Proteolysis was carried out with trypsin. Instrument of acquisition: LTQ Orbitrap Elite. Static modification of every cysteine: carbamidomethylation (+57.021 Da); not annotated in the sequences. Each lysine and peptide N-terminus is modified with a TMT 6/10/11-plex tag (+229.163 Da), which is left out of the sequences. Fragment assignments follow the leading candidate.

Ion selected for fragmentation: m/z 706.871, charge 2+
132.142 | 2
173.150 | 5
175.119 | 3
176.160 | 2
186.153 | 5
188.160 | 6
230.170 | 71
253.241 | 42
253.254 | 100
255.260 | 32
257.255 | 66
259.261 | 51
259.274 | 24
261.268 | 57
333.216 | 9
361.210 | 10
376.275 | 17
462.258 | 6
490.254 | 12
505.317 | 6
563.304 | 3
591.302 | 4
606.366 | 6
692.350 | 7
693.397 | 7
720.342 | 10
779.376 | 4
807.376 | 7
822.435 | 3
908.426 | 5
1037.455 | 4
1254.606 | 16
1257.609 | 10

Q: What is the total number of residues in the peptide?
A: The peptide is 8 residues long.

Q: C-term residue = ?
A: Lysine, i.e. K.

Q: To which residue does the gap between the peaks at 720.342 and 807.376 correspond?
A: The spacing of 87.034 matches serine (S), whose residue mass is 87.032.

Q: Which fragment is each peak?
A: y1 = 376.275 | y2 = 505.317 | y3 = 606.366 | y4 = 693.397 | y5 = 822.435 | b1 = 361.210 | b2 = 490.254 | b3 = 591.302 | b4 = 720.342 | b5 = 807.376 | b6 = 908.426 | b7 = 1037.455 | a1 = 333.216 | a2 = 462.258 | a3 = 563.304 | a4 = 692.350 | a5 = 779.376 | intact tag = 230.170

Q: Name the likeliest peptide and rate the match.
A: METESTEK - very high, 99%

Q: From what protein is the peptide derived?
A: E3 ubiquitin-protein ligase HUWE1 (MGAL_10B058464, A0A8B6D2Q9), residues 1739 to 1746.

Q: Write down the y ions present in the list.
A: y1, y2, y3, y4 and y5.

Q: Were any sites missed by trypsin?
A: No site was missed.